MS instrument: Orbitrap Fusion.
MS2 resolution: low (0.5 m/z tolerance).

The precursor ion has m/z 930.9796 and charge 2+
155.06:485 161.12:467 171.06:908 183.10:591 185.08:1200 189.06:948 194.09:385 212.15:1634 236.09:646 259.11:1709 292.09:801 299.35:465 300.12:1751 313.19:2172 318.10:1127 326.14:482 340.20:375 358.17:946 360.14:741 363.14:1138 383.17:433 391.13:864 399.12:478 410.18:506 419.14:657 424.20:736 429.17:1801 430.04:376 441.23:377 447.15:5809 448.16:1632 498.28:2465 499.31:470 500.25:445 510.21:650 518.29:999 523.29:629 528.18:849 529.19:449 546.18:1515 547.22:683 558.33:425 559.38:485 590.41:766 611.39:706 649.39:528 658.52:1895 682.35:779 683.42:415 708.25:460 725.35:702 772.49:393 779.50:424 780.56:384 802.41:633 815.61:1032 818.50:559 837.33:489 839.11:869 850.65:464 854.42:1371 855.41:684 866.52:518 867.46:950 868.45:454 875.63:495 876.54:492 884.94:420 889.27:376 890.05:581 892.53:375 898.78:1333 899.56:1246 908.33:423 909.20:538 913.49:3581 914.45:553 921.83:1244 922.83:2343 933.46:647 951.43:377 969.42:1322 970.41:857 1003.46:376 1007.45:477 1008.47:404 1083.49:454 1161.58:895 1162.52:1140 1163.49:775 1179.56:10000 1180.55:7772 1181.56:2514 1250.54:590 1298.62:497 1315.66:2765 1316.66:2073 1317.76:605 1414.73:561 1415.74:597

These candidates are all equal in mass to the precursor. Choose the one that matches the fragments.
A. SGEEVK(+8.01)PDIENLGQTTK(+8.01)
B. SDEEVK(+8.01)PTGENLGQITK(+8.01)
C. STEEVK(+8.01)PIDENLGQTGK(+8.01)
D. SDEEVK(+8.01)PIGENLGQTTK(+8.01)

C, STEEVK(+8.01)PIDENLGQTGK(+8.01). Matched ions (b and y): 5 for A, 5 for B, 26 for C and 4 for D.

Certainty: very high, 99%
Assigned peaks:
155.06 y1
161.12 a2
171.06 b2-H2O
189.06 b2
194.09 y2-H2O
212.15 y2
300.12 b3-H2O
313.19 y3
318.10 b3
419.14 a4
424.20 y4-NH3
429.17 b4-H2O
430.04 b4-H2O iso1
441.23 y4
447.15 b4
448.16 b4 iso1
498.28 y5
499.31 y5 iso1
518.29 a5
528.18 b5-H2O
546.18 b5
547.22 b5 iso1
590.41 y11²⁺
611.39 y6
658.52 y12²⁺
682.35 b6
683.42 b6 iso1
725.35 y7
772.49 y14²⁺
779.50 b7
854.42 y8
855.41 y8 iso1
892.53 b8
921.83 precursor-H2O²⁺
951.43 y9-H2O
969.42 y9
970.41 y9 iso1
1007.45 b9
1161.58 y11-H2O
1162.52 y11-NH3
1163.49 y11-NH3 iso1
1179.56 y11
1180.55 y11 iso1
1250.54 b11
1298.62 y12-NH3
1315.66 y12
1316.66 y12 iso1
1414.73 y13
1415.74 y13 iso1